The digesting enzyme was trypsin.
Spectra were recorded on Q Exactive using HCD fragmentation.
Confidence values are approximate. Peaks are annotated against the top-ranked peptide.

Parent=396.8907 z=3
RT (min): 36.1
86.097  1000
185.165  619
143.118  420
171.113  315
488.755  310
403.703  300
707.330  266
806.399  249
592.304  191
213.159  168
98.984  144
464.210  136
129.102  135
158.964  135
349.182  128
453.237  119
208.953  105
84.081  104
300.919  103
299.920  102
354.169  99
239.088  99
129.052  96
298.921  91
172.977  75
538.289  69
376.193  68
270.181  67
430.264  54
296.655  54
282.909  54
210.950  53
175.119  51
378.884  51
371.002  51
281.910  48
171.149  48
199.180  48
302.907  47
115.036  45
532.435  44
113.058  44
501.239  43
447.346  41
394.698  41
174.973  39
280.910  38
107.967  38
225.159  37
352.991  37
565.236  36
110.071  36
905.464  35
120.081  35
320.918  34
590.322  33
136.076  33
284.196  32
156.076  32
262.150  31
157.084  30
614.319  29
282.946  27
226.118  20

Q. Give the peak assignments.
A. 84.081 immonium K-NH3; 86.097 immonium L/I; 143.118 internal VA-CO; 171.113 internal VA; 175.119 y1; 185.165 a2; 213.159 b2; 262.150 y2; 270.181 internal VAV; 284.196 b3; 296.655 y5²⁺; 349.182 y3; 354.169 y6²⁺; 394.698 y7-H2O²⁺; 403.703 y7²⁺; 453.237 y8²⁺; 464.210 y4; 488.755 y9²⁺; 538.289 y10²⁺; 592.304 y5; 707.330 y6; 806.399 y7; 905.464 y8

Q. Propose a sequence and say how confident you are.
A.
  LVAVVDKDSSR	99%